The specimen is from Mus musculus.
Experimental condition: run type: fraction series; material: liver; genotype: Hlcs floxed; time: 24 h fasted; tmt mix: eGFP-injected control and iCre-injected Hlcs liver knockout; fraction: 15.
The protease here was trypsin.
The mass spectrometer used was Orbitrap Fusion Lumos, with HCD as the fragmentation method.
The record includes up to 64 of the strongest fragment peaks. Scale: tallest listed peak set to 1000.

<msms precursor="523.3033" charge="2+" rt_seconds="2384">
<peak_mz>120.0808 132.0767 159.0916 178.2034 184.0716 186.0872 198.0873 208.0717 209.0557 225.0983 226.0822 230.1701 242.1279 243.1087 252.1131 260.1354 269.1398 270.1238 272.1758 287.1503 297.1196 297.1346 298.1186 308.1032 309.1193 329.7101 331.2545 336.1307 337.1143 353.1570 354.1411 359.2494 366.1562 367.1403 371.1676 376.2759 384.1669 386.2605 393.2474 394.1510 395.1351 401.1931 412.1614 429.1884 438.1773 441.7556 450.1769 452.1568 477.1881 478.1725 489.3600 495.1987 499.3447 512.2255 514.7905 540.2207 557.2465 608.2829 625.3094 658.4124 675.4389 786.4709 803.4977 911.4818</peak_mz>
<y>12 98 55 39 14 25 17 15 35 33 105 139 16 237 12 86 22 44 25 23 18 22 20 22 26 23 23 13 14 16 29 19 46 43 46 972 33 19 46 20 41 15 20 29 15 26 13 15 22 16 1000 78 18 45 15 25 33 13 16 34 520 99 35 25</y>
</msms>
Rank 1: GANQWIK(+229.16) [good, 90%]
Modifications: a TMT 6/10/11-plex tag on K7
Molecular formula: C45[13C]4H77N12[15N]O12
Monoisotopic mass: 1044.5919 Da
Intensity explained: 74%
Matched peaks: 376.2759 y1 +K(+229.16); 489.3600 y2 +I; 675.4389 y3 +W; 803.4977 y4 +Q; 243.1087 b3 +GAN; 371.1676 b4 +Q; 557.2465 b5 +W; 359.2494 y1-NH3; 658.4124 y3-NH3; 786.4709 y4-NH3; 225.0983 b3-H2O; 226.0822 b3-NH3; 353.1570 b4-H2O; 354.1411 b4-NH3; 540.2207 b5-NH3; 514.7905 precursor-NH3++; 186.0872 AN internal; 429.1884 NQW internal; 159.0916 imm. W; 230.1701 tag ion